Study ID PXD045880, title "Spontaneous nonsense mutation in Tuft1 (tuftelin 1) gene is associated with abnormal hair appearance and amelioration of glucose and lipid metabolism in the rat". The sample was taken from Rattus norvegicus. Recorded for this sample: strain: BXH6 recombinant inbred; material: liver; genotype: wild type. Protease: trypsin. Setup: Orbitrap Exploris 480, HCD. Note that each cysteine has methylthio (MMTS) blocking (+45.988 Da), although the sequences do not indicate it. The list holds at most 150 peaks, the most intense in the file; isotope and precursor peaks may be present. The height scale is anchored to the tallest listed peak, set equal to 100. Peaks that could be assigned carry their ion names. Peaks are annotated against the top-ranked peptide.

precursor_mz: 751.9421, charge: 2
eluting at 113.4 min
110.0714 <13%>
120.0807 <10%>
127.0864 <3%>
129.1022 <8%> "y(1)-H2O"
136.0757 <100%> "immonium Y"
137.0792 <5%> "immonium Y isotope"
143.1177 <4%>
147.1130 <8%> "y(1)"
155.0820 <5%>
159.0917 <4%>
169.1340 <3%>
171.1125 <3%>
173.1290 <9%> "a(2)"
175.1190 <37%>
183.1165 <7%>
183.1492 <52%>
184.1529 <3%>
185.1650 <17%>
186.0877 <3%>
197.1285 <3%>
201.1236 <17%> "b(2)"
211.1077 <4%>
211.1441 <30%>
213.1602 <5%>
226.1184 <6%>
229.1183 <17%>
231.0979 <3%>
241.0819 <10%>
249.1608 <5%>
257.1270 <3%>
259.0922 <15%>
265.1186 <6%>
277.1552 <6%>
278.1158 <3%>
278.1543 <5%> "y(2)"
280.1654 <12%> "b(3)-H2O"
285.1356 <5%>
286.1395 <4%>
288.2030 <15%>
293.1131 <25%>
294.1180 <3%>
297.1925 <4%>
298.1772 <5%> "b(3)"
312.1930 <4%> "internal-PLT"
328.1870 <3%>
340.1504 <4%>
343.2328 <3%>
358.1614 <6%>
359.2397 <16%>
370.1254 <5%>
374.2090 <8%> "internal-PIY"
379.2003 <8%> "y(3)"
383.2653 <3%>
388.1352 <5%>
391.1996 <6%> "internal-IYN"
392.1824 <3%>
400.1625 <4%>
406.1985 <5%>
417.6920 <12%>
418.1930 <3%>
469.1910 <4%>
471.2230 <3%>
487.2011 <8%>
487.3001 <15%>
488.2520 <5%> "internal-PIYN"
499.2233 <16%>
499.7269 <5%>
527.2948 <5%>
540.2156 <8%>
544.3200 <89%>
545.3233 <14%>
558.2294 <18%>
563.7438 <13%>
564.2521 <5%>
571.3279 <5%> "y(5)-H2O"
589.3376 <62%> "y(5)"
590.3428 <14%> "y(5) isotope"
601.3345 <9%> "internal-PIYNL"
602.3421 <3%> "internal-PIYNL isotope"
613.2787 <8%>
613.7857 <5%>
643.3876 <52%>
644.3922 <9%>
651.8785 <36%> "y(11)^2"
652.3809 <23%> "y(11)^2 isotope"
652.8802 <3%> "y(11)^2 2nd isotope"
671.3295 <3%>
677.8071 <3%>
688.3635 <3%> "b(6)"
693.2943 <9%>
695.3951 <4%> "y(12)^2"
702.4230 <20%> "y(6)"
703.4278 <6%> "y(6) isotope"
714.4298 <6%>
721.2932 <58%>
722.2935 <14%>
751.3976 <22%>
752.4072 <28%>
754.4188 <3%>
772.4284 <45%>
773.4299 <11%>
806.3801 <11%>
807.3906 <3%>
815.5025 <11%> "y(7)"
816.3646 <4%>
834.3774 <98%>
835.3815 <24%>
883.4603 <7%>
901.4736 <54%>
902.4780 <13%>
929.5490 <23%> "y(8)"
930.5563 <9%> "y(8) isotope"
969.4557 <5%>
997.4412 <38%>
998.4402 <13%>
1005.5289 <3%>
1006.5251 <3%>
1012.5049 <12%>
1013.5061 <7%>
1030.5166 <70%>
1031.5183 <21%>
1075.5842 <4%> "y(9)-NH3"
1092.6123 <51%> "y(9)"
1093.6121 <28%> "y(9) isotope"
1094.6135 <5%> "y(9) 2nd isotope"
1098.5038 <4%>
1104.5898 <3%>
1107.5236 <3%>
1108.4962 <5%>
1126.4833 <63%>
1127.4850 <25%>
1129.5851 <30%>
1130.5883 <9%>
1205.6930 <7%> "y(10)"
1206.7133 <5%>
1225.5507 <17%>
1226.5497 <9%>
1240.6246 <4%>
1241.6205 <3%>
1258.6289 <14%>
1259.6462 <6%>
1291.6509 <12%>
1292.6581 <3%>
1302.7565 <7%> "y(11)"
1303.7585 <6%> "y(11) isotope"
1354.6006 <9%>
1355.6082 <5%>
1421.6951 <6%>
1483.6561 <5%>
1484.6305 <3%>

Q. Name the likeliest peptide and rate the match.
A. LSPIYNLIPLTMK [near certain, 99%]

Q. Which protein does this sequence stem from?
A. Complement component C9 (C9, Q62930), residues 482 to 494.